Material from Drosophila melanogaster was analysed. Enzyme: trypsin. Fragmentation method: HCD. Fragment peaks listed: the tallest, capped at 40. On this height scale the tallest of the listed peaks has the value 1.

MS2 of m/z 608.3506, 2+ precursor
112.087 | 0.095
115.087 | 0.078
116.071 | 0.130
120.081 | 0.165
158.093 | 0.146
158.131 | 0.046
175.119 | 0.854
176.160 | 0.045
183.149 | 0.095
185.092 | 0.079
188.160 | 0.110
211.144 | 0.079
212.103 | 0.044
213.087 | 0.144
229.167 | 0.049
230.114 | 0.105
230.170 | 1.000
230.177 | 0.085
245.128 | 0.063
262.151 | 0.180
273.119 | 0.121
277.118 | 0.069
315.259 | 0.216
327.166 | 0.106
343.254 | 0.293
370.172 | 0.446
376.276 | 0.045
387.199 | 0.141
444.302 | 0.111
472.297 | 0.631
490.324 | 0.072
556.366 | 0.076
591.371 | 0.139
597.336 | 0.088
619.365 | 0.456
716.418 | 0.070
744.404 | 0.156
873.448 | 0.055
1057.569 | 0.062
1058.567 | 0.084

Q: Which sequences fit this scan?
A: [+229.1629]-IEFPLPDR
P(correct): 99%

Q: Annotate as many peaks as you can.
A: 230.170 = whole tag; 175.119 = y1; 472.297 = b2; 619.365 = b3; 370.172 = y3-NH3; 343.254 = b1; 315.259 = a1; 120.081 = immonium F; 744.404 = y6; 158.093 = y1-NH3; 213.087 = int. PD; 387.199 = y3; 591.371 = a3; 273.119 = y2-NH3; 444.302 = a2; 112.087 = immonium R-NH3; 183.149 = int. PL-CO; 597.336 = y5; 211.144 = int. PL; 185.092 = int. PD-CO; 716.418 = b4; 277.118 = int. EF; 245.128 = int. FP; 873.448 = y7

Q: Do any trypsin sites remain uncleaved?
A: There are none.

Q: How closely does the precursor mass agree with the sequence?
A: The m/z calculates to 608.3504, so the error is +0.4 ppm.